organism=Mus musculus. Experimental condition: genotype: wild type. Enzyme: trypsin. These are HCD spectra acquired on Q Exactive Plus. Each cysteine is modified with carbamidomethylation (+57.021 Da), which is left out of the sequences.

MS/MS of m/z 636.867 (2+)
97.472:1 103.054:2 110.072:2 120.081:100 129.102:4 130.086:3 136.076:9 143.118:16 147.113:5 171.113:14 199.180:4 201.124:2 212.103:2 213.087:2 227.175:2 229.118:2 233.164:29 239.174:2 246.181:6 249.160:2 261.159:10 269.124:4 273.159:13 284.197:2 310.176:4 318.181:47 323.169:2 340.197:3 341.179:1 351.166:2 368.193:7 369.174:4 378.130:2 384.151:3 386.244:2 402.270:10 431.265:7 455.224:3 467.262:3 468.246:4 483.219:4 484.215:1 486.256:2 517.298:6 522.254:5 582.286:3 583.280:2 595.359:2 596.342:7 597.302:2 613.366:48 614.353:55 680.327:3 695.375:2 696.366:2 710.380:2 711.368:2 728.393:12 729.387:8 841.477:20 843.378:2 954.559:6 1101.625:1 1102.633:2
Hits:
1. GLFIIDPNGVVK picked at isotope +1 (90%)
Chemical formula: C60H98N14O16
Explained intensity: 71%
Bonds covered: 8 of 11
Observed mass: 1271.719 Da (M+1 peak)
Order not fixed by the main ion series: G1-L2, P7-N8, G9-V10
Fragment annotation: 120.081 -> Imm-F; 129.102 -> y1-H2O; 130.086 -> y1-NH3; 143.118 -> a2; 147.113 -> y1; 171.113 -> b2; 199.180 -> internal-II-CO; 201.124 -> internal-ID-CO; 212.103 -> internal-PN; 213.087 -> internal-DP; 227.175 -> internal-II; 229.118 -> internal-ID; 233.164 -> internal-LF-CO; 246.181 -> y2; 261.159 -> internal-LF; 269.124 -> internal-PNG; 318.181 -> b3; 368.193 -> internal-PNGV; 384.151 -> internal-DPNG; 402.270 -> y4; 431.265 -> b4; 467.262 -> internal-PNGVV; 596.342 -> y6-NH3; 613.366 -> y6; 710.380 -> y7-H2O; 711.368 -> y7-NH3; 728.393 -> y7; 841.477 -> y8; 954.559 -> y9; 1101.625 -> y10; 1102.633 -> y10 iso1